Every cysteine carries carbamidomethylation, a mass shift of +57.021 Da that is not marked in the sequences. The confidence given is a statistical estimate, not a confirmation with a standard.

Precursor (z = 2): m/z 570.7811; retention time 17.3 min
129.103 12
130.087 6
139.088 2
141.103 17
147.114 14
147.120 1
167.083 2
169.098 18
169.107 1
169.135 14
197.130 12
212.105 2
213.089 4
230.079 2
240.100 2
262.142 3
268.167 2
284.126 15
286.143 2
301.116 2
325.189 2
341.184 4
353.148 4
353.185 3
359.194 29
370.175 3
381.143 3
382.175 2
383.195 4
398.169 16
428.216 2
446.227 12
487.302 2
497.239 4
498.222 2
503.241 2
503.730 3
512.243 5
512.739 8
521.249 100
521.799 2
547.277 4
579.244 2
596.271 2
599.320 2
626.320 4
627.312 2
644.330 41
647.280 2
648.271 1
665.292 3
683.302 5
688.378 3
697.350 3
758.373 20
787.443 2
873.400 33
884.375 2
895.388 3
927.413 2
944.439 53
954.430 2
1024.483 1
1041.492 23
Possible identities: {"VPADNPTSPDK": 0.99}
Backbone bonds with an ion: 10 of 10; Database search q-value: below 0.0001; Source protein: Eukaryotic translation initiation factor 4 gamma 3 isoform X1 (LOC113495640, A0A7E5VPR5); Position in protein: 1077-1087; Protein's organism: Trichoplusia ni; Measured neutral mass: 1139.548 Da
Ion assignments:
  147.114 y1 +K
  262.142 y2 +D
  359.194 y3 +P
  446.227 y4 +S
  547.277 y5 +T
  644.330 y6 +P
  758.373 y7 +N
  873.400 y8 +D
  944.439 y9 +A
  1041.492 y10 +P
  521.249 y10 2+
  197.130 b2 +VP
  268.167 b3 +A
  383.195 b4 +D
  497.239 b5 +N
  129.103 y1-H2O
  130.087 y1-NH3
  341.184 y3-H2O
  428.216 y4-H2O
  626.320 y6-H2O
  927.413 y9-NH3
  512.243 y10-H2O 2+
  512.739 y10-NH3 2+
  169.135 a2
  141.103 int PA-CO
  169.098 int PA
  212.105 int NP
  213.089 int PD
  230.079 int DN
  284.126 int PAD
  286.143 int PTS
  301.116 int ADN
  398.169 int PADN
  498.222 int PTSPD
  596.271 int PADNPT

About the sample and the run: The origin of the sample is Trichoplusia ni. The sample: strain: High Five cells; material: purified recombinant human UBR4/KCMF1/CALM1 complex with copurified insect proteins; extract: HisTrap affinity and size-exclusion purification. Peptides were generated by digestion with trypsin. Instrument: Orbitrap Exploris 480, HCD.